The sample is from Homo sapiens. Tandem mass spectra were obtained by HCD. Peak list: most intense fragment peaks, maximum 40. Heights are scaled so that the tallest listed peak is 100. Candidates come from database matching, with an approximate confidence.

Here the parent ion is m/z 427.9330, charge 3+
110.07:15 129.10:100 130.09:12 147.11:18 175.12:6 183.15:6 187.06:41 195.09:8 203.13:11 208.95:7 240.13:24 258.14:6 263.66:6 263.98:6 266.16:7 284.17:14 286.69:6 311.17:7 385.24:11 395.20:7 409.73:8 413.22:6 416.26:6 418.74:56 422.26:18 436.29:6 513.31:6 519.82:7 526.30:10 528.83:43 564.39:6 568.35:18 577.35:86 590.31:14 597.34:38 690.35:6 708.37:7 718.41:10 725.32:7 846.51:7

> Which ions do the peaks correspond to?
129.10 → y1-H2O
130.09 → y1-NH3
147.11 → y1
258.14 → y2-H2O
385.24 → y10³⁺
422.26 → p-NH3³⁺
436.29 → b4
519.82 → y9-H2O²⁺
528.83 → y9²⁺
564.39 → b5
568.35 → b10²⁺
577.35 → y10²⁺
590.31 → y5
718.41 → y6
846.51 → y7

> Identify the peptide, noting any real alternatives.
{"KPPLKKGEKEK": "90%"}